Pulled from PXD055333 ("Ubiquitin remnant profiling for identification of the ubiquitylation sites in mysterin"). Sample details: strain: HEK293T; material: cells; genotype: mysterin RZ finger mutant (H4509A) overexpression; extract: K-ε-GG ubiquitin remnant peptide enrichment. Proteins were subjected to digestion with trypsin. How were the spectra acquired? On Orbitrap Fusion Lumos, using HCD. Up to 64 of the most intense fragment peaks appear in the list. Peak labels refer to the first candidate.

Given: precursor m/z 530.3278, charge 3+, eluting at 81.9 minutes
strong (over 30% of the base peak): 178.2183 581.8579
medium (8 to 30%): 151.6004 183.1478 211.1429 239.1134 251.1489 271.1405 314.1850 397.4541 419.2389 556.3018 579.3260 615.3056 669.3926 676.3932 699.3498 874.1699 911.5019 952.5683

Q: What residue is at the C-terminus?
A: Arginine, symbol R.

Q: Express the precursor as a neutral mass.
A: The value is 1587.962 Da, the product of (m/z − 1.00728) and 3.

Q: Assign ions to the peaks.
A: 419.2389 = y3, 556.3018 = y4, 669.3926 = y5, 952.5683 = y8, 581.8579 = y10++, 314.1850 = b2

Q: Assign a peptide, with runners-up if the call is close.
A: {"AK(gg)LPLGLLLHPFR": "99%"}

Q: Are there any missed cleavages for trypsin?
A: Zero missed sites.